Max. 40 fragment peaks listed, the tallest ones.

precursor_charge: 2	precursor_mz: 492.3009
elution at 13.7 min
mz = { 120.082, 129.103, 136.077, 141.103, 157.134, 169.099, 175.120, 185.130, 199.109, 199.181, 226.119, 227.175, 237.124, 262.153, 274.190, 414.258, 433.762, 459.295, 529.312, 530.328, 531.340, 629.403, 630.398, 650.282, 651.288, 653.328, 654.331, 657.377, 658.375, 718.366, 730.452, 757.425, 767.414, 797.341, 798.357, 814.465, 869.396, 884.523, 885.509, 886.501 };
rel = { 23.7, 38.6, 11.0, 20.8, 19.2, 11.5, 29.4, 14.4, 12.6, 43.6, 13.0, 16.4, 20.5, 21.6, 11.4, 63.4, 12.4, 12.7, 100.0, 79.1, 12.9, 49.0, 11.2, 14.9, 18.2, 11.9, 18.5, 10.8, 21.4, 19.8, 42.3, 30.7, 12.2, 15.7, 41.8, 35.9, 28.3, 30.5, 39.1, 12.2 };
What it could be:
1. VGPTVAAAVAK (0.99)
Chemical formula: C44H78N12O13
Calculated mass: 982.5811 Da
Precursor mass error: +6.2 ppm
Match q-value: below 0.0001
Taxon: Acididesulfobacillus acetoxydans
Order taken from the database: A7-K11
Explained peaks: a2 129.103; y9^2+ 414.258; y10-H2O^2+ 433.762; y5 459.295; y6 530.328; y7 629.403; y8 730.452; y10 884.523

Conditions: The material is from Acididesulfobacillus acetoxydans. The sample: strain: DSM 29876; material: cells; medium: anoxic basal medium with glycerol and yeast extract; time: mid-exponential phase; treatment: nitrate as electron acceptor (20 mM nitrate). The proteins were cleaved with trypsin. Acquisition details: instrument Orbitrap Exploris 480, fragmentation HCD.